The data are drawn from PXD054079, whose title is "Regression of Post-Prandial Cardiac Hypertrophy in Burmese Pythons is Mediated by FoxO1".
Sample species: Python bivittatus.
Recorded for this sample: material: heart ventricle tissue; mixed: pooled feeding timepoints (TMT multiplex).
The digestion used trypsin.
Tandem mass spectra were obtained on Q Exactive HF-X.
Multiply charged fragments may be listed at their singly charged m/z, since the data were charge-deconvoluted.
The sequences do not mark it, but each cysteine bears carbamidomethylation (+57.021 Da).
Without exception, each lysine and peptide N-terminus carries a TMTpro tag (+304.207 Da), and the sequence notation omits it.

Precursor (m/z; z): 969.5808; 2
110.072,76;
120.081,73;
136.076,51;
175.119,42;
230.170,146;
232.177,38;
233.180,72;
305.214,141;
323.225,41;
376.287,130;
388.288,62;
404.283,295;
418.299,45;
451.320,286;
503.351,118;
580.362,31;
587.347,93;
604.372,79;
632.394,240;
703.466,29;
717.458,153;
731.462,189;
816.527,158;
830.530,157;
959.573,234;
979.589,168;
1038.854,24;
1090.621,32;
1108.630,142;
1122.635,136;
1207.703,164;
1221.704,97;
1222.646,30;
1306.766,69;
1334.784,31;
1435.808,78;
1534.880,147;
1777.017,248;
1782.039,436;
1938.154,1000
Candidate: VVEVVEYVLH(+15.99)K
Confidence: 0.90
PTMs: oxidation on H10
Chemical formula: C78[13C]14H150N16[15N]4O24
Calculated mass: 1937.1483 Da
Precursor mass error: -0.6 ppm
Intensity explained: 78%
Source protein: Alpha-2-HS-glycoprotein (AHSG, A0A9F2WAQ5)
Neutral mass: 1937.147 Da
Order not shown by the fragments: none
Identified fragments:
m/z 451.320: y1+
m/z 604.372: y2+
m/z 717.458: y3+
m/z 816.527: y4+
m/z 979.589: y5+
m/z 1108.630: y6+
m/z 1207.703: y7+
m/z 1306.766: y8+
m/z 1435.808: y9+
m/z 1534.880: y10+
m/z 404.283: b1+
m/z 503.351: b2+
m/z 632.394: b3+
m/z 731.462: b4+
m/z 830.530: b5+
m/z 959.573: b6+
m/z 1122.635: b7+
m/z 1221.704: b8+
m/z 1334.784: b9+
m/z 587.347: y2-NH3+
m/z 1090.621: y6-H2O+
m/z 376.287: a1+
m/z 703.466: a4+
m/z 1938.154: precursor+
m/z 110.072: H immonium
m/z 136.076: Y immonium
m/z 305.214: cleaved tag